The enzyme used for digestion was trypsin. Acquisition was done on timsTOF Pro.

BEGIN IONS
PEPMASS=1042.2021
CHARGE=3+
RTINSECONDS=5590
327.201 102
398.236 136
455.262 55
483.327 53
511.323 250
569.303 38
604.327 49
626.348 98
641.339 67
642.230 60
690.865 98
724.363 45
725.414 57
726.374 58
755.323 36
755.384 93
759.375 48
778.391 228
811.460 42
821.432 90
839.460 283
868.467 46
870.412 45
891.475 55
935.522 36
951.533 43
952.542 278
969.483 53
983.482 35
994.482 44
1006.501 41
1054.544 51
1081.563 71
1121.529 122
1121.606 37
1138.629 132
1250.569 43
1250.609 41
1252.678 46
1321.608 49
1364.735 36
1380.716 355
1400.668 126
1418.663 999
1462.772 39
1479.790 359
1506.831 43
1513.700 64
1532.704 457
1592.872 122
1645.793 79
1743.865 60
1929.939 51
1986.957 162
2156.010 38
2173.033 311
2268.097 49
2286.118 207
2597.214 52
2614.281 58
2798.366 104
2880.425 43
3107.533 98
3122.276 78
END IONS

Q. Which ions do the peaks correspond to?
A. 604.327: y5, 778.391: y7, 891.475: y8, 1006.501: y9, 1121.529: y10, 1250.569: y11, 1321.608: y12, 1418.663: y13, 1532.704: y14, 1645.793: y15, 1929.939: y18, 1986.957: y19, 2173.033: y20, 2286.118: y21, 2798.366: y26, 327.201: b4, 398.236: b5, 511.323: b6, 626.348: b7, 839.460: b9, 952.542: b10, 1138.629: b11, 1380.716: b14, 1479.790: b15, 1592.872: b16, 2156.010: y20-NH3, 2268.097: y21-H2O, 2597.214: y24-NH3, 2880.425: y27-NH3, 935.522: b10-NH3, 1462.772: b15-NH3, 483.327: a6, 811.460: a9, 455.262: internal QVIN

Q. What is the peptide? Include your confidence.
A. GGIVAIDNVLWGGQVINPAEDDISSQTIDK
P(correct): 0.99